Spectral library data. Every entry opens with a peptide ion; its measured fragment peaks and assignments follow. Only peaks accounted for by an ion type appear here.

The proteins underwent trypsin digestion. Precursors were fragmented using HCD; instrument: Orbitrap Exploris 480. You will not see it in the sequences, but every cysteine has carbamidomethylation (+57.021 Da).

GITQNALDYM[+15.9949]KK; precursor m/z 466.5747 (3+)
129.102	12	y1-H2O
130.086	4	y1-NH3
136.075	6	Y immonium
143.118	100	a2
147.113	6	y1
158.092	4	internal NA-CO
171.113	13	b2
186.087	4	internal NA
212.103	3	internal TQ-H2O
230.113	22	internal TQ
275.208	5	y2
276.138	4	internal M[+15.9949]K
344.156	6	internal TQN
415.193	6	internal TQNA
422.243	4	y3
499.755	3	y8++
521.307	6	y4-CH4SO
554.777	5	y9-H2O++
555.270	6	y9-NH3++
567.289	7	b6-H2O
582.307	3	y10-CH4SO++
614.305	5	y10++
636.336	9	y5-CH4SO
700.333	16	y5
749.423	6	y6-CH4SO
820.456	5	y7-CH4SO
884.453	7	y7
934.498	14	y8-CH4SO
981.474	3	y8-NH3
998.497	14	y8
Probability correct: 0.99

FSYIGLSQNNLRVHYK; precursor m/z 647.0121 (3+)
120.081	66	F immonium
129.102	10	y1-H2O
136.076	100	Y immonium
147.113	14	y1
207.113	23	a2
217.097	6	b2-H2O
223.107	8	internal SY-CO
228.134	6	internal NL
235.107	14	b2
251.102	8	internal SY
310.176	20	y2
380.160	25	b3-H2O
398.170	8	b3
447.234	8	y3
546.306	10	y4
629.837	18	y10++
630.334	19	y10++ M+1
686.377	7	y11++
706.378	9	y12-NH3++
714.889	70	y12++
771.432	21	y13++
771.932	24	y13++ M+1
852.960	12	y14++
853.462	14	y14++ M+1
896.480	9	y15++
896.980	12	y15++ M+1
1043.571	9	y8
1258.664	12	y10
Probability correct: 0.99